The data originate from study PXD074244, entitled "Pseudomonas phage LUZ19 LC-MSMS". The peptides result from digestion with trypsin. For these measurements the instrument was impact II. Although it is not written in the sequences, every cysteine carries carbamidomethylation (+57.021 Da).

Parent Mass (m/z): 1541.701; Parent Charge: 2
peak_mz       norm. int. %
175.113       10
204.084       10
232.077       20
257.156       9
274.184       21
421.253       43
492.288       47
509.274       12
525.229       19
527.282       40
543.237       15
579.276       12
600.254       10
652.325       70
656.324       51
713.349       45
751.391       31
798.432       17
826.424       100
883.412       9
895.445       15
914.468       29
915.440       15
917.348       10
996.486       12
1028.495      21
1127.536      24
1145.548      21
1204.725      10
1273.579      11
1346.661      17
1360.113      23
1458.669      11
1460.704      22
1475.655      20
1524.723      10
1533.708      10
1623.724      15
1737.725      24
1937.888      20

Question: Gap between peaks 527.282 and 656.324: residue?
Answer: The gap equals 129.042 and corresponds to glutamate (E), which has a residue mass of 129.043.

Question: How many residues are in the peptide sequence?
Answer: It contains 28 residues.

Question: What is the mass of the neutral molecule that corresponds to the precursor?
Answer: First m/z − 1.00728, then × 2: 3081.387 Da.

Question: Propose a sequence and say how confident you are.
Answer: IGGGIEEGISTMSLDFDSNMNYVCAFVR - firm, 99%

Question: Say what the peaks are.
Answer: y2-NH3 = 257.156, y2 = 274.184, y3 = 421.253, y4 = 492.288, b6-H2O = 509.274, b6 = 527.282, y5 = 652.325, b7 = 656.324, b8 = 713.349, y6 = 751.391, a9 = 798.432, b9 = 826.424, b10-H2O = 895.445, y7 = 914.468, b11-H2O = 996.486, y8 = 1028.495, b12-H2O = 1127.536, b12 = 1145.548, y10 = 1273.579, b15 = 1460.704, y12 = 1475.655, y14 = 1737.725, y16 = 1937.888

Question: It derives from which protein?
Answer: Tail fibre protein (gp41, A9J7D2), residues 75 to 102.